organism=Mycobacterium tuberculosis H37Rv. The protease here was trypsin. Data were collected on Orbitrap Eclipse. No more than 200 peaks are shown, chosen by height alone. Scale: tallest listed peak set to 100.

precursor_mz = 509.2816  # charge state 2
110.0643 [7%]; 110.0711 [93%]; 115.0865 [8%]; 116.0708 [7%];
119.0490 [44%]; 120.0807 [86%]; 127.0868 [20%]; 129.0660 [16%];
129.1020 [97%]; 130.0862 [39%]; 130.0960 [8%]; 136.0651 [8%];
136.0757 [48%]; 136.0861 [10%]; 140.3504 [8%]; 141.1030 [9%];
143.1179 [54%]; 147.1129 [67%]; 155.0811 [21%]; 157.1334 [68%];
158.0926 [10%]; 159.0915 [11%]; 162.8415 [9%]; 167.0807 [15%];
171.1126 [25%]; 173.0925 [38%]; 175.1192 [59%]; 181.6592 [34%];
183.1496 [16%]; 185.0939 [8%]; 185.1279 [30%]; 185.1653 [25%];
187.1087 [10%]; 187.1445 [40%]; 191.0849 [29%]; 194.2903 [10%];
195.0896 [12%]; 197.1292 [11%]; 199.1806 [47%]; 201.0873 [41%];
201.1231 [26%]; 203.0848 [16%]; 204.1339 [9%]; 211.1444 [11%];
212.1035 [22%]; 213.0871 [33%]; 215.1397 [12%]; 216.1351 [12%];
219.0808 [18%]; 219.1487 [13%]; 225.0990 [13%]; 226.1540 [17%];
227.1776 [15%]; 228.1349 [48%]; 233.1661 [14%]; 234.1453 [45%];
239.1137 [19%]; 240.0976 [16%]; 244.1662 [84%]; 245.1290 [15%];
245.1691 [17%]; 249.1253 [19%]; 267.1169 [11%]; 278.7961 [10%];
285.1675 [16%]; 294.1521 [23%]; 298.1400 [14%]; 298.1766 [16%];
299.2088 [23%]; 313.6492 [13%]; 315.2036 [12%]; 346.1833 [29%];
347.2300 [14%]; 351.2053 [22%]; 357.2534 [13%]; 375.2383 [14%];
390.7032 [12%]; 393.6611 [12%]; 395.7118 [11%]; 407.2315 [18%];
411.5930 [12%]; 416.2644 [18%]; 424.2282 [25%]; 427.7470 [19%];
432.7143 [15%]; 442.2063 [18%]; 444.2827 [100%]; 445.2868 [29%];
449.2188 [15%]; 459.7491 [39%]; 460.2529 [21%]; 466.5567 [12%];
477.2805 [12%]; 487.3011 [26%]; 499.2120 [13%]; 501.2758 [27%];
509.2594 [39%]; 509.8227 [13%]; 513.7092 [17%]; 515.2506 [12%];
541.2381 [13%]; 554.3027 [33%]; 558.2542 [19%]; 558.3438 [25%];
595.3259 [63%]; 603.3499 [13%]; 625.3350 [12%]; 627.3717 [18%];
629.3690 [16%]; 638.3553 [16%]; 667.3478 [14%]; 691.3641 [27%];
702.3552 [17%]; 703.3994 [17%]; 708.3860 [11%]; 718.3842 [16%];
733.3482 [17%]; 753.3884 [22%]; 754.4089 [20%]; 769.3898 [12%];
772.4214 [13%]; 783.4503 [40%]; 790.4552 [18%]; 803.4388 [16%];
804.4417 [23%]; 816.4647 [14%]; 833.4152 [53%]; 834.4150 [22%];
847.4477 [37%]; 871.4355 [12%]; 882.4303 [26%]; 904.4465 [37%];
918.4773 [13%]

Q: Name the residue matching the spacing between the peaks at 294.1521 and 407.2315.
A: Spacing 113.0794 -> leucine or isoleucine (L/I), residue mass 113.0841.

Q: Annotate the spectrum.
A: 147.1129 is y1 +K | 294.1521 is y2 +M(ox) | 407.2315 is y3 +L | 554.3027 is y4 +F | 691.3641 is y5 +H | 346.1833 is y5++ | 395.7118 is y6++ +V | 847.4477 is y7 +G | 424.2282 is y7++ | 918.4773 is y8 +A | 459.7491 is y8++ | 171.1126 is b2 +VA | 228.1349 is b3 +G | 871.4355 is b8 | 129.1020 is y1-H2O | 130.0862 is y1-NH3 | 783.4503 is y7-CH4SO | 427.7470 is y8-CH4SO++ | 143.1179 is a2 | 477.2805 is precursor-CH4SO++ | 110.0711 is imm(H) | 120.0807 is imm(F) | 460.2529 is y8++ iso1

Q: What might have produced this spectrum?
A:
#1 VAGVHFLM(ox)K, probability 99%
Likely co-fragmented peptide: M(ox)AM(ox)MFEDGHPLSK, charge 3, m/z 509.22; its peaks: 219.0808 is b2 | 234.1453 is y2 | 347.2300 is y3 | 444.2827 is y4 | 753.3884 is y7 | 882.4303 is y8